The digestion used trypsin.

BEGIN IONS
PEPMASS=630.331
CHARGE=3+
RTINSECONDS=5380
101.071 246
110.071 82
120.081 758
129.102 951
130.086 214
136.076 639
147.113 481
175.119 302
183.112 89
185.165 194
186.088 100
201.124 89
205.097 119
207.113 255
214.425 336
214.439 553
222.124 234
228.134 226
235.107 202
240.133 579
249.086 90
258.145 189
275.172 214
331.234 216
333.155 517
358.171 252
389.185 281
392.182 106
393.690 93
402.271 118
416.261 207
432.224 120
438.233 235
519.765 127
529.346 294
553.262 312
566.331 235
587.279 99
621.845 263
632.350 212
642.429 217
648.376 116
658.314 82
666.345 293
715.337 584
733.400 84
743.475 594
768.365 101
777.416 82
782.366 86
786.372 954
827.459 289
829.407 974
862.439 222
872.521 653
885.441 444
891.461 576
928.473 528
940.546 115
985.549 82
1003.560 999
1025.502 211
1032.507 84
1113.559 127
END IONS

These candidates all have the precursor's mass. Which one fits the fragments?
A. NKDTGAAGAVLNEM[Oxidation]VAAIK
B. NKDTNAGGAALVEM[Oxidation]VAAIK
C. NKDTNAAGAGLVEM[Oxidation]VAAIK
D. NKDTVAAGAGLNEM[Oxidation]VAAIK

NKDTGAAGAVLNEM[Oxidation]VAAIK, choice A.

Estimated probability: 99%
Fragment matches: 147.113 [y1]; 331.234 [y3]; 402.271 [y4]; 648.376 [y6]; 777.416 [y7]; 891.461 [y8]; 358.171 [b3]; 587.279 [b6]; 658.314 [b7]; 715.337 [b8]; 786.372 [b9]; 393.690 [b9(2+)]; 885.441 [b10]; 129.102 [y1-18]; 130.086 [y1-17]; 827.459 [y8-64]; 940.546 [y9-64]; 768.365 [b9-18]; 228.134 [internal GAV]; 389.185 [internal M[Oxidation]VAA]